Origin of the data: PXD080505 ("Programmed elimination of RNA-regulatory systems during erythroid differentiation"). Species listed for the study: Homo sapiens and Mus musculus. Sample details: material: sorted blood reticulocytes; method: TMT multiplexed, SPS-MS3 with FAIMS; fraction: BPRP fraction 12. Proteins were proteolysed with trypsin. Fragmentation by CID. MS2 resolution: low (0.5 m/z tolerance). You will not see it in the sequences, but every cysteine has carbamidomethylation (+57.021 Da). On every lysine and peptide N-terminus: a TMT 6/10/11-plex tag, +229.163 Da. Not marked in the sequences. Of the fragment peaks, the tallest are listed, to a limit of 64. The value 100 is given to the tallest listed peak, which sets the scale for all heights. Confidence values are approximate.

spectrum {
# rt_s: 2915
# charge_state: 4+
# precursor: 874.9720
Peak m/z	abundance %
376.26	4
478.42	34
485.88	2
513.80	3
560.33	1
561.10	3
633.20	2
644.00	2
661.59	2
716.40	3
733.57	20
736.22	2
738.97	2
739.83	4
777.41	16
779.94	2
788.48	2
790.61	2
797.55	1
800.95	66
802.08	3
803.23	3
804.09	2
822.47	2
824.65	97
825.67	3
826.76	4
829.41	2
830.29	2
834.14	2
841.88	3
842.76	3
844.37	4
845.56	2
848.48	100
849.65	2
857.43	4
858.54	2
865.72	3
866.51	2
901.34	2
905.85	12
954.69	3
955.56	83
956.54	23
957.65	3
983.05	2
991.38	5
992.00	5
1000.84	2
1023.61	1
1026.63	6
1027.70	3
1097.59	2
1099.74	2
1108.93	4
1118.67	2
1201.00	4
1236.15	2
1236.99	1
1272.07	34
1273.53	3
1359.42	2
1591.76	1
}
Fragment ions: 376.26 = y1 +K; 633.20 = y3 +EQ; 955.56 = y6 +PPQ; 478.42 = y6 2+; 1026.63 = y7 +A; 513.80 = y7 2+; 844.37 = y14 2+; 905.85 = b15 2+; 1108.93 = b19 2+; 1201.00 = b21 2+ +LA; 1272.07 = b23 2+ +AA; 733.57 = b5-H2O; 848.48 = b14 2+ or b23 3+; 956.54 = y6 isotope; 1027.70 = y7 isotope
Putative peptide: QAPQPAVHVQGQEPLTASM(ox)LAAAPPQEQK, fairly confident
Modified residues: oxidation on M19
Monoisotopic mass: 3495.8550 Da
Matched intensity: 54%
Bond coverage: 7 of 28
Precursor neutral mass: 3495.859 Da
Cleavage: one end was not made by the enzyme